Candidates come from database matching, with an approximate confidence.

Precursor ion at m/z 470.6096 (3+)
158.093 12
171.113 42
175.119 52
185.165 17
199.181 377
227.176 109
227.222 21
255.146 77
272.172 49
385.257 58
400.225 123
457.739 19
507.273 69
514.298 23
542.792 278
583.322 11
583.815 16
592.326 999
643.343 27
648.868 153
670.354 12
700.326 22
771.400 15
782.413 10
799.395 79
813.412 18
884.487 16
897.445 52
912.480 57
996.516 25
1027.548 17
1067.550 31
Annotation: 175.119 [y1 +R]; 272.172 [y2 +P]; 385.257 [y3 +I]; 514.298 [y4 +E]; 643.343 [y5 +E]; 400.225 [y6++ +R]; 457.739 [y7++ +D]; 507.273 [y8++ +V]; 542.792 [y9++ +A]; 592.326 [y10++ +V]; 648.868 [y11++ +I]; 227.176 [b2 +LI]; 158.093 [y1-NH3]; 255.146 [y2-NH3]; 782.413 [y6-NH3]; 897.445 [y7-NH3]; 996.516 [y8-NH3]; 1067.550 [y9-NH3]; 583.322 [y10-H2O++]; 583.815 [y10-NH3++]; 199.181 [a2]; 171.113 [internal VA]
Match: LIVAVDREEIPR
Confidence in the match: 99%
Other candidates: n/a
PTMs: none
Elemental formula: C62H108N18O19
Calculated mass: 1408.8038 Da
Mass error: +2.2 ppm
Protein's organism: Danio rerio

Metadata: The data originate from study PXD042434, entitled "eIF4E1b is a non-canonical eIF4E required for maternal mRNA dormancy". Sample origin: Danio rerio. The digesting enzyme was trypsin. Note that fragmentation was by HCD.